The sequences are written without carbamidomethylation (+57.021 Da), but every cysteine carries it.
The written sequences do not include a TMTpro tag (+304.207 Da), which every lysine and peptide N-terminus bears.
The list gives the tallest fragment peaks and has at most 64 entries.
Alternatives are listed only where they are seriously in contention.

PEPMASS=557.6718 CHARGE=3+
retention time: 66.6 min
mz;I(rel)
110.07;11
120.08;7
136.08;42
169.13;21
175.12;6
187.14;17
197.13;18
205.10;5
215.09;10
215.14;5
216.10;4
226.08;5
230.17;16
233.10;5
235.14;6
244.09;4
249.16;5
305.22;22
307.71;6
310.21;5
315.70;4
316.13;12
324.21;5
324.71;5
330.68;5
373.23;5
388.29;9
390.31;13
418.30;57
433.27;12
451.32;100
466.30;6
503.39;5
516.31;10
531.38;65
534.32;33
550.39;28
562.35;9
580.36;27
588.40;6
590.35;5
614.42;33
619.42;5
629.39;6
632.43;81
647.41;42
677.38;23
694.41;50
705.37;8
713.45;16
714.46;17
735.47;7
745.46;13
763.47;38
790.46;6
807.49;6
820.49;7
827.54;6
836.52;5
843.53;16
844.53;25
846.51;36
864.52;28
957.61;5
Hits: {"LITMTINEK": "99%"}
Precursor mass error: +0.1 ppm
Share of listed intensity explained: 62%
Cleavages seen: 8 of 8
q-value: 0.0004
From protein: Neurofibromin (NF1, P21359)
Residues whose order the peaks leave open: none
Fragment annotation:
187.14 internal IT-CO
197.13 internal IT-H2O
205.10 internal TM-CO
215.09 internal TM-H2O
215.14 internal IT
216.10 internal NE-CO
226.08 internal NE-H2O
233.10 internal TM
244.09 internal NE
305.22 tag ion
390.31 a1
418.30 b1
451.32 y1
503.39 a2
531.38 b2
562.35 y2-H2O
580.36 y2
614.42 b3-H2O
632.43 b3
677.38 y3-NH3
694.41 y3
735.47 a4
745.46 b4-H2O
763.47 b4
790.46 y4-NH3
807.49 y4
836.52 a5
846.51 b5-H2O
864.52 b5

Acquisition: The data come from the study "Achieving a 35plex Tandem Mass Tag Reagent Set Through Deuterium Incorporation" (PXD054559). Biological source: Homo sapiens. The sample: material: cells. Digestion enzyme: trypsin. MS/MS fragmentation: HCD.